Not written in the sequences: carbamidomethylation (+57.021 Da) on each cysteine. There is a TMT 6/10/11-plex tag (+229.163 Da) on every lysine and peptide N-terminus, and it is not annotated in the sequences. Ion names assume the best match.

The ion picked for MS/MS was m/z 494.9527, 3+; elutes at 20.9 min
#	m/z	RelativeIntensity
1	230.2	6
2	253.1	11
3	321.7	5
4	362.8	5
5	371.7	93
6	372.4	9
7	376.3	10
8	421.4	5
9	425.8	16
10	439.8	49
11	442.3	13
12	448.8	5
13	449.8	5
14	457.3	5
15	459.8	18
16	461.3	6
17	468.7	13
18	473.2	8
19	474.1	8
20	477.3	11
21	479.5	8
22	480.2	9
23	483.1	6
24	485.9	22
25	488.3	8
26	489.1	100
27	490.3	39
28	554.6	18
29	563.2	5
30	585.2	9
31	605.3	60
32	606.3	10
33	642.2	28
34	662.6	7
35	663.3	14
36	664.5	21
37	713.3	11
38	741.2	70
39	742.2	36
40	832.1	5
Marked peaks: 321.7 b5++, 371.7 b6++ or y4++, 376.3 y1+, 421.4 y5++, 439.8 b7++, 449.8 y6++, 457.3 b3+, 473.2 y2-NH3+, 488.3 b8-H2O++, 489.1 precursor-H2O+++, 554.6 b9++, 585.2 b4+, 605.3 y3+, 606.3 y3+ isotope, 642.2 b5+, 741.2 b6+
Top hit: GLGQGVHDNK
Posterior probability: 0.99
Elemental formula: C58[13C]8H109N17[15N]2O19 | Monoisotopic mass: 1481.8356 Da | Matched intensity: 61% | Cleavages seen: 6 of 9 | Measured neutral mass: 1481.836 Da

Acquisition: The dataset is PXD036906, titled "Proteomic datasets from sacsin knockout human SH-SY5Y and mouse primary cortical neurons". Organism: Mus musculus. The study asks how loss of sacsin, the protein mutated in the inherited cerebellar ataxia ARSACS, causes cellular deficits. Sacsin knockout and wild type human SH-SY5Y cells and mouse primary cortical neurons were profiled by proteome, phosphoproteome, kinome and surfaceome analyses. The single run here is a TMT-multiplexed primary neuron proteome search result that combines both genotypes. The protease used was trypsin. Fragmented by CID. Expect fragment mass errors of up to 0.5 m/z.